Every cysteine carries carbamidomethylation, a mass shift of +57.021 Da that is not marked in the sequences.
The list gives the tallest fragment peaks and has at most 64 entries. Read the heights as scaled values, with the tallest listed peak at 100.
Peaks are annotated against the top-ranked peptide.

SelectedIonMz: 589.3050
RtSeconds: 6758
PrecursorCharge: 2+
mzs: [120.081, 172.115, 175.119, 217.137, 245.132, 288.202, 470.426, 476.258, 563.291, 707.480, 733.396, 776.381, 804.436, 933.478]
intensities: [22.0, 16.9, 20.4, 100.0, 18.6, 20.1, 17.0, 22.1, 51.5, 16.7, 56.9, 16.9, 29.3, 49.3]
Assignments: 217.137 = a2 | 733.396 = y7 | 563.291 = y5 | 933.478 = y9 | 804.436 = y8 | 476.258 = y4 | 120.081 = F immonium | 175.119 = y1 | 245.132 = b2
Rank 1: MLEAGLSPFGR
Posterior probability: 99%
Lower-ranked matches: nothing close
Formula: C52H84N14O15S
Monoisotopic mass: 1176.5961 Da
Error: -0.6 ppm
Share of listed intensity explained: 81%
Protein: Glutamyl-tRNA(Gln) amidotransferase subunit A (gatA, B9L901)
Order not shown by the fragments: M1-L2, G5-L6, P8-G10

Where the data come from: The sample under study is from Nautilia sp. PV-1. Sample details: strain: PV-1; material: cells; genome: NZ_CP026530. Protein digestion was performed with trypsin. The experiment used Q Exactive HF as its mass spectrometer.